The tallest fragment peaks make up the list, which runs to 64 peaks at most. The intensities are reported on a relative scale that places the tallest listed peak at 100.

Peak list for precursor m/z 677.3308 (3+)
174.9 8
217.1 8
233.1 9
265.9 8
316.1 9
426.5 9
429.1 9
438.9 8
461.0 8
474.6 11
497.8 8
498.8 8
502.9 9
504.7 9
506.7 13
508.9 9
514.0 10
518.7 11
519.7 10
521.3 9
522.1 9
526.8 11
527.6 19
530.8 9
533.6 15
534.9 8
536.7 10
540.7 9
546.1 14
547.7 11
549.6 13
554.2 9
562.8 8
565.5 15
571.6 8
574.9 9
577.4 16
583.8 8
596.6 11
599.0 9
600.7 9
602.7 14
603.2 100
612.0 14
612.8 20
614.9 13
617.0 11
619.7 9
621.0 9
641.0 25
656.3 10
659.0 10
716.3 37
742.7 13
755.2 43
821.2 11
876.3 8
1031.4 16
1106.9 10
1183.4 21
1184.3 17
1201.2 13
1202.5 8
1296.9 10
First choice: HQDM[Oxidation]LNPFDSLLGGGGLSR - very strong
Mods: oxidation on M4; Calculated monoisotopic mass: 2028.9687 Da; From protein: ATP-dependent Clp protease ATP-binding subunit (clpC2, Q0K1F3); Taxon: Cupriavidus necator; Order not fixed by the main ion series: H1-Q2, D3-L5, D9-S10, G14-S18
Assignments:
- 603.2: y7+
- 755.2: b6+
- 716.3: y8+
- 641.0: b5+
- 1031.4: y11+
- 546.1: y6+
- 1201.2: b10+
- 426.5: b7++
- 265.9: b2+
- 174.9: y1+

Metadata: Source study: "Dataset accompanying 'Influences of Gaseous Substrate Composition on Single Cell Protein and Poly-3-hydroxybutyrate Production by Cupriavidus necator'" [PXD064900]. Organism: Cupriavidus necator H16. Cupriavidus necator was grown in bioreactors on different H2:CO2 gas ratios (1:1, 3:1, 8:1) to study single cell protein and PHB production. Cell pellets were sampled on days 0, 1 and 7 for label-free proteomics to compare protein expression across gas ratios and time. Experimental condition: strain: H16 (ATCC 17699); material: cell pellet; medium: defined minimal medium DSM 55 modified. Proteolysis: trypsin. Note that the instrument was Orbitrap Fusion Lumos. Fragment tolerance: 0.5 m/z.